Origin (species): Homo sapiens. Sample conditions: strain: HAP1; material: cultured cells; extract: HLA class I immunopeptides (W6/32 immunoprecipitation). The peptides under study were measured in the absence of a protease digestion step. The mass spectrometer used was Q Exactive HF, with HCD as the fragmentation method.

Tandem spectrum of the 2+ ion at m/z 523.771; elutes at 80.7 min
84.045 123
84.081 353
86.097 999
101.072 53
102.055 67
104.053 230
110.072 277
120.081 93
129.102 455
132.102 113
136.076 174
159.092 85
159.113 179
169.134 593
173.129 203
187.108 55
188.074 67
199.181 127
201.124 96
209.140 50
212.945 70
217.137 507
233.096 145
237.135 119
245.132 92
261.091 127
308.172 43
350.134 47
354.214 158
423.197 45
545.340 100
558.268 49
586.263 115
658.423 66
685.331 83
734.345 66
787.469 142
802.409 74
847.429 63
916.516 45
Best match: LMYDAVHVV
Probability: 0.75
Other contenders: none
Peak annotations:
84.045 123 ?
84.081 353 ?
86.097 999 L/I immonium
101.072 53 ?
102.055 67 ?
104.053 230 M immonium
110.072 277 H immonium
120.081 93 ?
129.102 455 ?
132.102 113 ?
136.076 174 Y immonium
159.092 85 ?
159.113 179 ?
169.134 593 ?
173.129 203 ?
187.108 55 ?
188.074 67 ?
199.181 127 ?
201.124 96 ?
209.140 50 ?
212.945 70 ?
217.137 507 a_2
233.096 145 ?
237.135 119 ?
245.132 92 b_2
261.091 127 ?
308.172 43 int(AVH)
350.134 47 int(YDA)
354.214 158 y_3
423.197 45 int(DAVH)
545.340 100 ?
558.268 49 ?
586.263 115 ?
658.423 66 ?
685.331 83 ?
734.345 66 ?
787.469 142 ?
802.409 74 y_7
847.429 63 ?
916.516 45 ?